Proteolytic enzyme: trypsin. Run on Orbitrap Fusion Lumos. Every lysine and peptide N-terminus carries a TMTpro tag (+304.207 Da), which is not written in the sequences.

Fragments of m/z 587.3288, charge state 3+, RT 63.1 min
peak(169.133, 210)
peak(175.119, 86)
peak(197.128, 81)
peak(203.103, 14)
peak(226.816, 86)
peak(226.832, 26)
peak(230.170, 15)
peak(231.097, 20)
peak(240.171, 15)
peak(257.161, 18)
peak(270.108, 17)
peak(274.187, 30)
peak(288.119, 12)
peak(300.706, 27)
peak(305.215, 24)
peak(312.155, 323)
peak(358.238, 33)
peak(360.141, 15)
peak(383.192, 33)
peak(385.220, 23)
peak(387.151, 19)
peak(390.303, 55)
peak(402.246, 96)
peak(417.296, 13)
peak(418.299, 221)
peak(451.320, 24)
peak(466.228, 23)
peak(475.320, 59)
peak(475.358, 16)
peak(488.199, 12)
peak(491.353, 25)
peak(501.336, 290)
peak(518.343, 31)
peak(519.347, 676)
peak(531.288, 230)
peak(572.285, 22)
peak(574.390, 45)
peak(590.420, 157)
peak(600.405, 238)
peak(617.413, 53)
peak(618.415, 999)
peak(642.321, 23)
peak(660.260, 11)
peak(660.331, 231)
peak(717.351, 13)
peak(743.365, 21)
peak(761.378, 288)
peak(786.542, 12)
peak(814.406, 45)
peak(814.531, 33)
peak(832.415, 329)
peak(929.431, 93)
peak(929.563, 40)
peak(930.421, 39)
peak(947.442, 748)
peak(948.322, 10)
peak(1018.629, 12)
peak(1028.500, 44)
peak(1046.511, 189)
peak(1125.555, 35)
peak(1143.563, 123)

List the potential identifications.
ITVPVNATEEQVR - 0.90

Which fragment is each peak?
{"y1": 175.119, "y2": 274.187, "y3": 402.246, "y4": 531.288, "y5": 660.331, "y6": 761.378, "y7": 832.415, "b1": 418.299, "b2": 519.347, "b3": 618.415, "b5": 814.531, "y2-NH3": 257.161, "y3-NH3": 385.220, "y5-H2O": 642.321, "y6-H2O": 743.365, "y7-H2O": 814.406, "y8-NH3": 929.431, "y9-NH3": 1028.500, "y10-NH3": 1125.555, "b2-H2O": 501.336, "b3-H2O": 600.405, "a1": 390.303, "a2": 491.353, "a3": 590.420, "a5": 786.542, "int VP-CO": 169.133, "int VP": 197.128, "int TE-CO": 203.103, "int TE": 231.097, "int TEE": 360.141, "int EEQ": 387.151, "int TEEQ": 488.199, "tag ion": 305.215}